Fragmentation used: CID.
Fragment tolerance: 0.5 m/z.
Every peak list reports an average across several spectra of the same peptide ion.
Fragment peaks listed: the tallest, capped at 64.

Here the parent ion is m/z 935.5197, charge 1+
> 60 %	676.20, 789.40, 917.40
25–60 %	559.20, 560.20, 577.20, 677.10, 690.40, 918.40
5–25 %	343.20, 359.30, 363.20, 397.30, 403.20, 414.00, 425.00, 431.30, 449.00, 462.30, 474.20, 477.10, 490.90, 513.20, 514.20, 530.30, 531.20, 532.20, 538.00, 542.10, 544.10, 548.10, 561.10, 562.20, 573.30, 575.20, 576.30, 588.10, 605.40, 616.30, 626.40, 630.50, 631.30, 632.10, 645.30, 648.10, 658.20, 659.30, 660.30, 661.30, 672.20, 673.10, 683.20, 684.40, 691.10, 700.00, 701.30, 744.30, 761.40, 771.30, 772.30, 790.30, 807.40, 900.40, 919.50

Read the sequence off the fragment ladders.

Precursor (1+) at m/z 935.5197: neutral mass 934.512 Da.

In the y series, reading runs from the C-terminus and begins at water plus a proton (19.018):
y ion 474.20: +455.18 = residues left unassigned
y ion 573.30: +99.10 = V
y ion 701.30: +128.00 = K/Q
Last y -> MH+ (whole peptide): 234.22 = residues left unassigned

The b ions, taken from the N-terminus, build up from a proton (1.007):
b ion 577.20: +576.19 = residues left unassigned
b ion 676.20: +99.00 = V
b ion 789.40: +113.20 = L/I
How far from the last b ion to MH+ minus water? 128.11 = K/Q

Between the cleavages of b 577.20 and y 474.20, by the precursor mass: 114.87 = D

These singly charged ions give only part of the sequence: [234.22 Da](K/Q)VDVL(K/Q). Leu and Ile weigh the same, so both are written L.

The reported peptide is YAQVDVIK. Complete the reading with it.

Gap 234.22 -> YA (234.100)
Its calculated mass is 934.512 Da, and the precursor gives 934.512.

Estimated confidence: 99%
Labelled peaks: {"789.40": "b7", "676.20": "b6", "917.40": "p-H2O", "577.20": "b5", "677.10": "b6 iso1", "559.20": "b5-H2O", "474.20": "y4", "701.30": "y6", "790.30": "b7 iso1", "573.30": "y5", "771.30": "b7-H2O", "658.20": "b6-H2O"}